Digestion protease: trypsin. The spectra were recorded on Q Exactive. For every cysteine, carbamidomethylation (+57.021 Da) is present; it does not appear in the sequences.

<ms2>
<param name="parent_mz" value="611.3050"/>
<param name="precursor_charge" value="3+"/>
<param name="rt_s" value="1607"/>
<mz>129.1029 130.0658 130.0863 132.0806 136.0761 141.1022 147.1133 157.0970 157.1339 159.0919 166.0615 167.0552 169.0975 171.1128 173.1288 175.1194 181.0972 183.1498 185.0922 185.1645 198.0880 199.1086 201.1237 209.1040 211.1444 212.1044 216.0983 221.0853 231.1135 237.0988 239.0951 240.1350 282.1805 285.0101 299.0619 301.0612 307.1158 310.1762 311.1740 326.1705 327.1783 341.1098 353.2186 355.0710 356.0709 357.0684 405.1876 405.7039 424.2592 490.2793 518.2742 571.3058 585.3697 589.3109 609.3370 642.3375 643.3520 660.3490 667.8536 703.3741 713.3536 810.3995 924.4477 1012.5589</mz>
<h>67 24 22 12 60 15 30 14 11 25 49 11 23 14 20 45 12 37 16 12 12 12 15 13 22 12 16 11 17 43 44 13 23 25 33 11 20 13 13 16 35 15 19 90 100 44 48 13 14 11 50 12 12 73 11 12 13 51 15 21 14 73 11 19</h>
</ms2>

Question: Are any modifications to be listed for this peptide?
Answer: Yes; formylation on the N-terminus.

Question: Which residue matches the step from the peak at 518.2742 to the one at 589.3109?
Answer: Delta = 71.0367; match: alanine (A) (residue mass 71.0371).

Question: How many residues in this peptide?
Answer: A total of 17 residues.

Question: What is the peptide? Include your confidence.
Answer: (+27.99)-HAPALAAFTNPTTNSYK 90%

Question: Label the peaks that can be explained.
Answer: y1-H2O = 129.1029, y1-NH3 = 130.0863, immonium Y = 136.0761, y1 = 147.1133, b1 = 166.0615, y3(2+) = 199.1086, a2 = 209.1040, b2 = 237.0988, internal APA = 240.1350, internal PAL = 282.1805, y2 = 310.1762, internal APAL = 353.2186, b4 = 405.1876, y7(2+) = 405.7039, internal PALAA = 424.2592, a5 = 490.2793, b5 = 518.2742, b6-H2O = 571.3058, b6 = 589.3109, b7-H2O = 642.3375, b7 = 660.3490, y6 = 713.3536, y7 = 810.3995, y8 = 924.4477

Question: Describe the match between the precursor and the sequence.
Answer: +1.7 ppm, based on a calculated m/z of 611.3040.

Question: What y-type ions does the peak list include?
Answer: y1, y2, y3, y6, y7 and y8.

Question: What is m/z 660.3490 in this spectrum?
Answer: The signal at m/z 660.3490 corresponds to b7, namely the first 7 residues (HAPALAA), charge 1+.